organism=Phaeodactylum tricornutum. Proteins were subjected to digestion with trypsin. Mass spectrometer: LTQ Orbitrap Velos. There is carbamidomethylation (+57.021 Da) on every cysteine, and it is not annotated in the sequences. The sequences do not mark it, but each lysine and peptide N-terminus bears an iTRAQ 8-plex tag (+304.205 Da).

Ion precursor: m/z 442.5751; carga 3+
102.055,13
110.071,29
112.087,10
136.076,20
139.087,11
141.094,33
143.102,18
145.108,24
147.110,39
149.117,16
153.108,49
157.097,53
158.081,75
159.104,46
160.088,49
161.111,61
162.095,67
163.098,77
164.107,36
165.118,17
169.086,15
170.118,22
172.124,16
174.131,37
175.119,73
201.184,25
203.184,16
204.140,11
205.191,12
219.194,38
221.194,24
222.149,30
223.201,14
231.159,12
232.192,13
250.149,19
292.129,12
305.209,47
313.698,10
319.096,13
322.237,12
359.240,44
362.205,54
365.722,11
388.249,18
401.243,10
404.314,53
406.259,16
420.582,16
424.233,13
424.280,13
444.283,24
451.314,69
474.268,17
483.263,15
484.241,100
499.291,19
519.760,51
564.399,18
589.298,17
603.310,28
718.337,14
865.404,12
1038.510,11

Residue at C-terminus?
Arginine, written R.

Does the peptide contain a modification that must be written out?
No reportable modification.

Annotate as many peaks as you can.
imm(E) = 102.055 | imm(R-17) = 112.087 | y1 = 175.119 | b1^2+ = 231.159 | y3 = 359.240 | b3^2+ = 362.205 | y4 = 474.268 | b5^2+ = 484.241 | b6^2+ = 519.760 | y5 = 603.310 | y6 = 718.337 | y7 = 865.404 | b6 = 1038.510

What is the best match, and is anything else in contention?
{"RFDEDAIR": "confident"}

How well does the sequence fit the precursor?
Theoretical m/z = 442.5753, thus error = -0.6 ppm.